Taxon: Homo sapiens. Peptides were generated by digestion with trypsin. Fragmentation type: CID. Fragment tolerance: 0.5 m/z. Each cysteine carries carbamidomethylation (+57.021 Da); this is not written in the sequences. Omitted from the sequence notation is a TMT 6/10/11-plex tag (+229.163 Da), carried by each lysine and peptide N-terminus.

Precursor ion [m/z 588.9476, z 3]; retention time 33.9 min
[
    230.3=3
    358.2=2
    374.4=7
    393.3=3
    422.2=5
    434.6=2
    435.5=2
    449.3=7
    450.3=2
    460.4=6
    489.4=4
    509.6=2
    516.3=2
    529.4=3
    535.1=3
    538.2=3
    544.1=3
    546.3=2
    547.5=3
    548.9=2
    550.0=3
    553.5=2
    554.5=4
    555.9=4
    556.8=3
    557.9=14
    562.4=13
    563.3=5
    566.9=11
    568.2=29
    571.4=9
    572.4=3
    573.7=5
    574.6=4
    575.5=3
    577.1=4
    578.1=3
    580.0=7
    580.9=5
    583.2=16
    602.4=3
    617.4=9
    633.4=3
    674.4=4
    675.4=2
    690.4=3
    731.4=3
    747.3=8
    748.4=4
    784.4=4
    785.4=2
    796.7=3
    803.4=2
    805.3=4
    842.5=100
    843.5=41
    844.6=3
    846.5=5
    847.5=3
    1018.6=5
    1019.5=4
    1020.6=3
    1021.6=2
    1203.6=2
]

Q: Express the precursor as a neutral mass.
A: Neutral mass = 3 × (m/z − 1.00728) = 1763.821 Da.

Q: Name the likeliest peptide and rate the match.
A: QMQGGDGDGGALGHHV [secure, 99%]

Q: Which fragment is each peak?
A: y4 = 449.3, y5 = 562.4, y6 = 633.4, y7 = 690.4, y10 2+ = 460.4, y12 2+ = 546.3, b1 = 358.2, b2 = 489.4, b3 = 617.4, b4 = 674.4, b5 = 731.4, b6 = 846.5, b8 = 1018.6, b10 2+ = 566.9, b11 = 1203.6, b11 2+ = 602.4, b10-H2O 2+ = 557.9, precursor-H2O 3+ = 583.2, y4 isotope = 450.3, y5 isotope = 563.3, b4 isotope = 675.4, b6 isotope = 847.5, b8 isotope = 1019.5

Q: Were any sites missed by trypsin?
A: No, none.